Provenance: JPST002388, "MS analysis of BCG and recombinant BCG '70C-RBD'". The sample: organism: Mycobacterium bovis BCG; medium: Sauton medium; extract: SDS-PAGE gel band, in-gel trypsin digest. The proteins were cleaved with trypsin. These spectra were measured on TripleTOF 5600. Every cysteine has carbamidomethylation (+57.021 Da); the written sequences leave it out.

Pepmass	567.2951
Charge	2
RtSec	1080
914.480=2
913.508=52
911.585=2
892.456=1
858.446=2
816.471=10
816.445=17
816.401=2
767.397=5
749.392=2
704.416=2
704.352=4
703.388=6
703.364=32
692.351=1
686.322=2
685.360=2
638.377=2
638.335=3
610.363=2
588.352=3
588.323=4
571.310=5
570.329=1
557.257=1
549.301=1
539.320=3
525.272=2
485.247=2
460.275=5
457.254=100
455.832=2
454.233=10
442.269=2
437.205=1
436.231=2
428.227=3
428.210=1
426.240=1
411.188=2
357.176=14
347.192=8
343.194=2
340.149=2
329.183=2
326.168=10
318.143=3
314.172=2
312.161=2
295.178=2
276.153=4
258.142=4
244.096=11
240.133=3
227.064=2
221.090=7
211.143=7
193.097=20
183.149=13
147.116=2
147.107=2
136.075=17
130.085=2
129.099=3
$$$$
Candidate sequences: {"GYPIDQLAEK": "secure, 99%"}
Elemental formula: C51H80N12O17
Calculated mass: 1132.5764 Da
Precursor error: -0.7 ppm
Bonds covered: 6 of 9
Precursor neutral mass: 1132.576 Da
Residues whose order the peaks leave open: G1-Y2, D5-Q6, E9-K10
Peak identities: y8²⁺ at 457.254, y8 at 913.508, y6 at 703.364, a2 at 193.097, y7 at 816.445, immonium Y at 136.075, IDQ internal at 357.176, PI-CO internal at 183.149, PID internal at 326.168, y3 at 347.192, PI internal at 211.143, b2 at 221.090, y4 at 460.275, y5-NH3 at 571.310, y2 at 276.153, y2-H2O at 258.142, b3 at 318.143, LAE internal at 314.172, y1-NH3 at 130.085, y3-H2O at 329.183, y4-H2O at 442.269, b8 at 858.446, y6-H2O at 685.360, y6-NH3 at 686.322, y5-H2O at 570.329, DQLA internal at 428.210